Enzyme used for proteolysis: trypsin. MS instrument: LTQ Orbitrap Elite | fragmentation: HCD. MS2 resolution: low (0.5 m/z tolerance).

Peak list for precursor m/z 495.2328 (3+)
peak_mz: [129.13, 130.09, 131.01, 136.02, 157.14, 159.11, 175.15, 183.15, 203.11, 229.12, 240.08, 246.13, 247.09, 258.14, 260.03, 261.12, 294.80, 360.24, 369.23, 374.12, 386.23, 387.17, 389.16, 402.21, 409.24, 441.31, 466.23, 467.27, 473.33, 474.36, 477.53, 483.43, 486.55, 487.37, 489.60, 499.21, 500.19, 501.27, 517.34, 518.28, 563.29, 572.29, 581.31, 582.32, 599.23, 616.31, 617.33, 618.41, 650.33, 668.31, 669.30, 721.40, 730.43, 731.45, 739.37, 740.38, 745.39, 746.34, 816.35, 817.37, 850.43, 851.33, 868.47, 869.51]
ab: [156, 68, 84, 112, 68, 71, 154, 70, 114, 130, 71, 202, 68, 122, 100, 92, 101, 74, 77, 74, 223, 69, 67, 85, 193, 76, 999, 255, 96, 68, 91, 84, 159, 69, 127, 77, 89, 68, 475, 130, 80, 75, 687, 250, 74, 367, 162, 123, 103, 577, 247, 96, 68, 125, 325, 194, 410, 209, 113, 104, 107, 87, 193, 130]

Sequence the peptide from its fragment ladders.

The precursor ion at m/z 495.2328 carries charge 3+, so its neutral mass is 1482.677 Da.

Start at 19.018 (water plus a proton) and follow the y series from the C-terminus:
y1 175.15: +156.13 = R
y2 246.13: +70.98 = A
y3 409.24: +163.11 = Y
y4 466.23: +56.99 = G
y5 581.31: +115.08 = D
y6 668.31: +87.00 = S
y7 739.37: +71.06 = A
y8 868.47: +129.10 = E
The whole peptide (MH+) lies 615.21 above the last y ion, matching an unread stretch

b series from the N-terminal end, starting value H+ (1.007):
b2 258.14: +257.13 = tentatively A + W, or E + K/Q, or R + T, order unknown
b3 386.23: +128.09 = K/Q
b4 517.34: +131.11 = M
b5 616.31: +98.97 = V
b6 745.39: +129.08 = E
b7 816.35: +70.96 = A

Sequence with mass gaps: {257.13}(K/Q)MVEASDGYAR.

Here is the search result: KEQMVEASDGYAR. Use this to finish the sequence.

Gap 257.13 -> KE (257.138)
Its calculated mass is 1482.677 Da, and the precursor gives 1482.677.

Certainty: 99%
Assigned peaks: immonium Y 136.02, y1-H2O 157.14, y1 175.15, y2-NH3 229.12, b2-H2O 240.08, y2 246.13, b2 258.14, b3-NH3 369.23, b3 386.23, b3 M+1 387.17, y3 409.24, y4 466.23, y4 M+1 467.27, prec-H2O³⁺ 489.60, b4-H2O 499.21, b4 517.34, b4 M+1 518.28, y5-H2O 563.29, y5 581.31, y5 M+1 582.32, b5-NH3 599.23, b5 616.31, b5 M+1 617.33, y6-H2O 650.33, y6 668.31, y6 M+1 669.30, y7-H2O 721.40, y7 739.37, y7 M+1 740.38, b6 745.39, b6 M+1 746.34, b7 816.35, y8-H2O 850.43, y8 868.47, y8 M+1 869.51